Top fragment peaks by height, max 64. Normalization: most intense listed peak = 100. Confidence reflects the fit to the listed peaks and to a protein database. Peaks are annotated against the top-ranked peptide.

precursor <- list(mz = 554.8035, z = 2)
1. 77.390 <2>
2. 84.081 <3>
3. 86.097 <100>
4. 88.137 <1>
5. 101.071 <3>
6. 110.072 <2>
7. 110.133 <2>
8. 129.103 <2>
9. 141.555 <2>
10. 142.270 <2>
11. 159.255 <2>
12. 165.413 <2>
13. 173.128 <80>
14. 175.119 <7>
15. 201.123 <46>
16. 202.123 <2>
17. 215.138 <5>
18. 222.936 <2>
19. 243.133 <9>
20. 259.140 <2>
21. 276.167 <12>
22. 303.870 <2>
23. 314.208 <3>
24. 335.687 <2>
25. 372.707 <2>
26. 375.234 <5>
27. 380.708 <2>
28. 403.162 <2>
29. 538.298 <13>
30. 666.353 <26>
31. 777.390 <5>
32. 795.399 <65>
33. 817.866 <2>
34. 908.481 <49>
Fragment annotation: 175.119 y1; 276.167 y2; 375.234 y3; 538.298 y4; 666.353 y5; 795.399 y6; 908.481 y7; 201.123 b2; 314.208 b3; 259.140 y2-NH3; 777.390 y6-H2O; 173.128 a2; 215.138 internal IE-CO; 243.133 internal IE; 86.097 imm. L/I; 101.071 imm. Q
Candidate: SLIEQYVTR [0.99]
Mods: none; Chemical formula: C49H81N13O16; Share of listed intensity explained: 93%; Bond coverage: 7 of 8; Source protein: Threonine--tRNA ligase (thrS, A0A060HL75); Protein positions: 247-255; Protein's organism: Nitrososphaera viennensis; Neutral mass: 1107.592 Da; Order taken from the database: S1-L2

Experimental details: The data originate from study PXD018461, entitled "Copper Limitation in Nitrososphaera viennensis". Sample source (organism): Nitrososphaera viennensis EN76. Experimental condition: strain: EN76; material: cells; treatment: copper limitation (TETA chelator); time: 13 days; extract: TRIzol protein extract. Peptides were generated by digestion with trypsin. Instrument | Q Exactive Plus. The software merged each recognised isotope cluster into one peak at charge 1.